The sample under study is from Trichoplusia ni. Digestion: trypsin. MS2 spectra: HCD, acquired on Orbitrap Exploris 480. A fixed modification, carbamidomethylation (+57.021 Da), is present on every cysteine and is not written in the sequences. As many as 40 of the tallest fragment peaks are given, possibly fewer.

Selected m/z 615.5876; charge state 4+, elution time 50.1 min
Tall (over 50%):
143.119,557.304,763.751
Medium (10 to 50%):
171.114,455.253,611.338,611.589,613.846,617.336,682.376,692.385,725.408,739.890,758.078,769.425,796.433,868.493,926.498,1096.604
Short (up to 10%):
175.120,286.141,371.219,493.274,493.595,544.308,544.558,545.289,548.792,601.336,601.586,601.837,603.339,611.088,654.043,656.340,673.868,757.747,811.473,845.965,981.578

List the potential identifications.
{"GLDVDRLVIDHIQVNRAPCLR": "confident"}

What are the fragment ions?
763.75 → y19^3
143.12 → a2
557.30 → y9^2
613.85 → y10^2
682.38 → y11^2
1096.60 → b10
739.89 → y12^2
725.41 → y18^3
796.43 → y13^2
455.25 → y11^3
171.11 → b2
868.49 → b8
617.34 → b11^2
611.34 → parent-NH3^4
769.43 → b7
692.39 → y17^3
611.59 → parent-NH3^4 M+1
601.59 → y20^4 M+1
286.14 → b3
611.09 → parent-H2O^4
175.12 → y1
601.84 → y20^4 M+2
654.04 → y16^3
601.34 → y20^4
545.29 → y4
493.27 → y8^2
544.56 → y18^4 M+1
493.60 → y12^3
544.31 → y18^4
656.34 → b6
548.79 → y9-NH3^2
845.97 → y14^2
981.58 → b9